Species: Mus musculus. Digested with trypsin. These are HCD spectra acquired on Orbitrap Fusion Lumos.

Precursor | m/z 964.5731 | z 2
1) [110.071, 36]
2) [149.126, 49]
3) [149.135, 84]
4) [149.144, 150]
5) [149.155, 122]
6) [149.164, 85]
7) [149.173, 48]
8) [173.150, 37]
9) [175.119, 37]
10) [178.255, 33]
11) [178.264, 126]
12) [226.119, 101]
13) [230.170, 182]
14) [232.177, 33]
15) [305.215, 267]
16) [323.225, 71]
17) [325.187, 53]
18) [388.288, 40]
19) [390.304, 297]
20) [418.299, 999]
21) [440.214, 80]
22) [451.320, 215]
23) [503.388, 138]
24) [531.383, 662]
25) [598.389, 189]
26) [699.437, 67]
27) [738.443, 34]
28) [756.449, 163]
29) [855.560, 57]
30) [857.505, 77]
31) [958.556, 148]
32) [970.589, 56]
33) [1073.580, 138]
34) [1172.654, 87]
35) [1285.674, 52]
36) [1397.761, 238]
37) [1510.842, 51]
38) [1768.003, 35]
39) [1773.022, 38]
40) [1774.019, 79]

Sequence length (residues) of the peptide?
A total of 12 residues.

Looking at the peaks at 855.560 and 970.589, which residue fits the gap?
That is a gap of 115.029, so it matches aspartate (D) (residue mass 115.027).

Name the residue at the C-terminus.
It is lysine (K).

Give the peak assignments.
226.12 int. PQ
305.22 intact tag
325.19 int. PQV
390.30 a1+
418.30 b1+
440.21 int. PQVD
451.32 y1+
503.39 a2+
531.38 b2+
598.39 y2+
699.44 y3+
738.44 y4-H2O+
855.56 b5+
857.51 y5+
958.56 y6+
970.59 b6+
1073.58 y7+
1172.65 y8+
1397.76 y10+
1510.84 y11+

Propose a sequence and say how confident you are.
[TMTpro]-LLPQVDTTGTFK[TMTpro]
How sure: near certain, 99%

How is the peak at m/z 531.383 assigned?
You are looking at b2+ at m/z 531.383, which corresponds to the first 2 residues (LL), charge 1+.

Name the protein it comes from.
Long-chain fatty acid transport protein 1 (Slc27a1, Q60714), residues 587 to 598.